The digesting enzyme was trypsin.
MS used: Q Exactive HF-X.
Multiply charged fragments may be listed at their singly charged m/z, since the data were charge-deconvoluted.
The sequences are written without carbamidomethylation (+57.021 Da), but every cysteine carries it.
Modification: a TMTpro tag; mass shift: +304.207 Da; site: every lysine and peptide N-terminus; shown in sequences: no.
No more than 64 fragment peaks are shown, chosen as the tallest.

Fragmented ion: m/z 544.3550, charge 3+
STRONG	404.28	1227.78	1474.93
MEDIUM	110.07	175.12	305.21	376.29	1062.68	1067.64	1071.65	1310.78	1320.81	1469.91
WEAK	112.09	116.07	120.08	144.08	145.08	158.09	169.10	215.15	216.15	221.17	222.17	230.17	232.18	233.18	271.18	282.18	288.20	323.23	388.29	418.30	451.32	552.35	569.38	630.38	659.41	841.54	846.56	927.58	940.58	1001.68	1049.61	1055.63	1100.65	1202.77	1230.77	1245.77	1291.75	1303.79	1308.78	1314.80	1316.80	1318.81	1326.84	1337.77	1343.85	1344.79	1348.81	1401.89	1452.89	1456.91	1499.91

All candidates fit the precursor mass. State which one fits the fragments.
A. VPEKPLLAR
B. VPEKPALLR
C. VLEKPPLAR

Final answer: B, VPEKPALLR. Matched b and y fragment ions: 7 for A, 10 for B and 3 for C.

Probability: 0.99
Annotated peaks: 112.09 is imm. R-NH3; 158.09 is y1-NH3; 175.12 is y1; 271.18 is y2-NH3; 282.18 is internal-PAL; 288.20 is y2; 305.21 is whole tag; 376.29 is a1; 404.28 is b1; 552.35 is y5-NH3; 569.38 is y5; 630.38 is b3; 659.41 is internal-PEK; 940.58 is internal-PEKPAL; 1001.68 is y6; 1062.68 is b4; 1202.77 is a6; 1227.78 is y8; 1230.77 is b6; 1343.85 is b7